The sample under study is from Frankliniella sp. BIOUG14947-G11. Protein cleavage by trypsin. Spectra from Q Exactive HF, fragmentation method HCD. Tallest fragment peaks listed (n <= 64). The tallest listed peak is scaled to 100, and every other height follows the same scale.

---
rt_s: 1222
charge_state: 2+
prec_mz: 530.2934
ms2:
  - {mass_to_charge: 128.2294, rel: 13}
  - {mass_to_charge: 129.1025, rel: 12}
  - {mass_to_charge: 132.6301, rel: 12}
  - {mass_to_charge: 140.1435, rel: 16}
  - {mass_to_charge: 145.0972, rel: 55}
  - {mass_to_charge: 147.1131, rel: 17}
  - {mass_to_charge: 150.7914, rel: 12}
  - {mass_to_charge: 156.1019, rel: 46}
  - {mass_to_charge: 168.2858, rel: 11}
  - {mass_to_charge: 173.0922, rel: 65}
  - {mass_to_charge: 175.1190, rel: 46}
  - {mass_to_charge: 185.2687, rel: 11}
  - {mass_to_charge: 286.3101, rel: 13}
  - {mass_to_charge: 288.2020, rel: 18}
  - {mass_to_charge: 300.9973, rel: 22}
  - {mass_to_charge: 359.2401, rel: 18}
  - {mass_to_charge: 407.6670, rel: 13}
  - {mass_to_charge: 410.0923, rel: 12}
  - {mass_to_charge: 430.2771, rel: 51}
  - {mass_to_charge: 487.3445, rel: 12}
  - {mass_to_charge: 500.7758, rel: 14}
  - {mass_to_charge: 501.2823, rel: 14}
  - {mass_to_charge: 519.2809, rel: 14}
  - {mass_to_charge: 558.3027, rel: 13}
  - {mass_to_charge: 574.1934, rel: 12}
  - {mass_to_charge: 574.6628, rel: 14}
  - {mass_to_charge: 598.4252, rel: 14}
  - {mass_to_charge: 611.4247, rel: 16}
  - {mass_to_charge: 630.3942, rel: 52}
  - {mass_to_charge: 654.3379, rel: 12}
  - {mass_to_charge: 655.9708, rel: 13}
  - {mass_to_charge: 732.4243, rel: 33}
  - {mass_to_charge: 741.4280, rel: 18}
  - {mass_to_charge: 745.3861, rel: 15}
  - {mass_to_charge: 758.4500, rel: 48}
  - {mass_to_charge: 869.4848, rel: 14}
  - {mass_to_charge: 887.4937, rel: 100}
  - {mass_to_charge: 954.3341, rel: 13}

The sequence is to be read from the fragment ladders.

The precursor appears at m/z 530.2934 with charge 2+; its neutral mass is 1058.572 Da.

y-ion series, C-terminus onward, starting at 19.018 (water plus a proton):
y1 175.1190: +156.1012 = R
y2 288.2020: +113.0830 = L/I
y3 359.2401: +71.0381 = A
y4 430.2771: +71.0370 = A
y(n) 630.3942: +200.1171 = a gap that may be L/I + S, or T + V (this step gives no order)
y(n) 758.4500: +128.0558 = Q
y(n) 887.4937: +129.0437 = E
Subtracting the last y ion from MH+: 172.09 = a gap that may be A + T (this step gives no order)

What the steps support is [gap 172.09]EQ[gap 200.1171]AALR; they leave the rest open. Read L as L or I.

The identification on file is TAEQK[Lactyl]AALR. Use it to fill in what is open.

172.09 Da is TA, whose residues add up to 172.085.
200.1171 Da is K[Lactyl], whose residues add up to 200.116.
The whole peptide comes to 1058.572 Da, against 1058.572 measured.

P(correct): 0.90
Annotation:
145.10	a2
173.09	b2
175.12	y1
288.20	y2
359.24	y3
430.28	y4
630.39	y5
741.43	y6-NH3
758.45	y6
869.48	y7-H2O
887.49	y7